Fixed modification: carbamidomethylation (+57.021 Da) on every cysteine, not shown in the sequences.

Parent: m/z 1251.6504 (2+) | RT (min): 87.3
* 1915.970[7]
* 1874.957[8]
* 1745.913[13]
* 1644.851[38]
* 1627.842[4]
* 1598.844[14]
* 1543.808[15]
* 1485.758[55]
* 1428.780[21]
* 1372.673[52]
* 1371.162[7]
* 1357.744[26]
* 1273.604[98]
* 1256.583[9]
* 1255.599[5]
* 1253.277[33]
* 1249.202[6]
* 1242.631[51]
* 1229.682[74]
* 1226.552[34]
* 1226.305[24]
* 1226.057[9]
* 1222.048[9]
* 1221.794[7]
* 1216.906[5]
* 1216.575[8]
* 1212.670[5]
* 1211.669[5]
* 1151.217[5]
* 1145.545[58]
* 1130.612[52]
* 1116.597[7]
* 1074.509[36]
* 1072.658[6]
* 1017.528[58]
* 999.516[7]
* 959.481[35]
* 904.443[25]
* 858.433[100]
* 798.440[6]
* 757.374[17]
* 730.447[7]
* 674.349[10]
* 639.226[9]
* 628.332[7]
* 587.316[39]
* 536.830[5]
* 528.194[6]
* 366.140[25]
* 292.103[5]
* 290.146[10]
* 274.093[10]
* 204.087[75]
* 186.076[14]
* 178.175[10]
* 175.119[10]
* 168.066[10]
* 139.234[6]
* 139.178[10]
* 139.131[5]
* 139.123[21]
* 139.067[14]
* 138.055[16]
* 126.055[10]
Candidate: IGQESLEFILVQADTPSSPSIDR [99%]
Modified residues: none
Theoretical neutral mass: 2501.2649 Da
Precursor error: +8.5 ppm
Explained intensity: 69%
Backbone bonds with an ion: 14 of 22
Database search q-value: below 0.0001
From protein: Neural cell adhesion molecule 1 (Ncam1, P13595)
Location: 486-508
Order not shown by the fragments: I1-L6, P16-S17, P19-I21
What each peak is: 175.12 = y1 | 290.15 = y2 | 587.32 = y5 | 628.33 = b6 | 674.35 = y6 | 757.37 = b7 | 858.43 = y8 | 904.44 = b8 | 959.48 = y9 | 999.52 = b9-H2O | 1017.53 = b9 | 1074.51 = y10 | 1130.61 = b10 | 1145.55 = y11 | 1211.67 = b11-H2O | 1212.67 = b11-H2O isotope | 1229.68 = b11 | 1242.63 = p-H2O++ | 1255.60 = y12-H2O | 1256.58 = y12-NH3 | 1273.60 = y12 | 1357.74 = b12 | 1372.67 = y13 | 1428.78 = b13 | 1485.76 = y14 | 1543.81 = b14 | 1598.84 = y15 | 1644.85 = b15 | 1745.91 = y16 | 1874.96 = y17 | 1915.97 = b18

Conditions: Proteins were cut into peptides with trypsin. Run on Orbitrap Fusion Lumos, fragmented with HCD.